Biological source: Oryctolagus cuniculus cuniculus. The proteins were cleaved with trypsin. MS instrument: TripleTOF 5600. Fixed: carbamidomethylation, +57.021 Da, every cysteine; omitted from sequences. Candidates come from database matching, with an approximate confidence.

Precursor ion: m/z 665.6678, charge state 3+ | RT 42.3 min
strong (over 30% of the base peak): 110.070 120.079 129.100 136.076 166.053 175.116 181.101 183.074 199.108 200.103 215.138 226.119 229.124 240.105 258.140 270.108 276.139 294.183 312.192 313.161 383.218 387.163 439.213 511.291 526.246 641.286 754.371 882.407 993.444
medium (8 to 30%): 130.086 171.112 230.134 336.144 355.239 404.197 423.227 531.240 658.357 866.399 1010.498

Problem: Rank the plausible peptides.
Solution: AQPTLAQFQQQIDSYEK, secure, 99%

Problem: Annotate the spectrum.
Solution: {"imm(F)": 120.079, "y(1)-NH3": 130.086, "imm(Y)": 136.076, "int. PT-CO": 171.112, "b(2)-NH3": 183.074, "int. PT": 199.108, "b(2)": 200.103, "int. TL": 215.138, "int. QP": 226.119, "y(2)-H2O": 258.140, "int. PTL-H2O": 294.183, "int. PTL": 312.192, "int. QFQ": 404.197, "y(3)": 439.213, "b(5)": 511.291, "y(4)": 526.246, "y(5)": 641.286, "int. PTLAQF": 658.357, "y(6)": 754.371, "y(7)": 882.407, "y(8)-NH3": 993.444, "y(8)": 1010.498}